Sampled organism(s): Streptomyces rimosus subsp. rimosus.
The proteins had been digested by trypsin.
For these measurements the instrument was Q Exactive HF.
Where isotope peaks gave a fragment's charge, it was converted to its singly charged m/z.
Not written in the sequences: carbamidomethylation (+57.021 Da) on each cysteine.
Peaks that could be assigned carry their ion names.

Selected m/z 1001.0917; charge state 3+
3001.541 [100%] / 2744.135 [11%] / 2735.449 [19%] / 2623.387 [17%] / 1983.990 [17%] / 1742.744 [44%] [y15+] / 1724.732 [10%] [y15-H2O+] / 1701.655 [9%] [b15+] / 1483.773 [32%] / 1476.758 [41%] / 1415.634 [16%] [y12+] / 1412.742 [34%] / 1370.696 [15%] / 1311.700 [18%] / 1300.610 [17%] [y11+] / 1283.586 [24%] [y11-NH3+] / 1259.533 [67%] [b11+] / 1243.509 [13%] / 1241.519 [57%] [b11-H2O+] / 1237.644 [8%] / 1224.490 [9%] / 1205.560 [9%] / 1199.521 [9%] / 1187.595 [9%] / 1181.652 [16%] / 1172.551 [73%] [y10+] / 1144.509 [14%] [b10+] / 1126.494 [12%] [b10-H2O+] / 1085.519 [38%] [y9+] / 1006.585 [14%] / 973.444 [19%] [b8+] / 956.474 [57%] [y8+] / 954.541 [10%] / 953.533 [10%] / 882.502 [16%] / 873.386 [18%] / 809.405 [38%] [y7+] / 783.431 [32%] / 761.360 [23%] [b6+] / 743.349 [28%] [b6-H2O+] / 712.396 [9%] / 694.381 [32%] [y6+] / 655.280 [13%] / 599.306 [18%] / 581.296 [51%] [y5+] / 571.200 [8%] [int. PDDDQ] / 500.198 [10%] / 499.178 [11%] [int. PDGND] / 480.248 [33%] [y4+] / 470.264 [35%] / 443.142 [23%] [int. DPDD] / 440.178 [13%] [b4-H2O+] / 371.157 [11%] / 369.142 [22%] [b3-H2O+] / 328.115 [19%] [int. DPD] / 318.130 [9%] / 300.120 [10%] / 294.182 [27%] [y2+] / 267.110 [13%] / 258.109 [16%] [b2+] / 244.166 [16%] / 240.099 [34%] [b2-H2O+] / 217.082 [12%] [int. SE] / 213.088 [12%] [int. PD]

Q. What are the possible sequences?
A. EQEAFRPDGNDPDDDQSEFDLTGEFK - 99%

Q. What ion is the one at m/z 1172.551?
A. Ion: y10+. m/z: 1172.551. Corresponds to the last 10 residues (SEFDLTGEFK), charge 1+.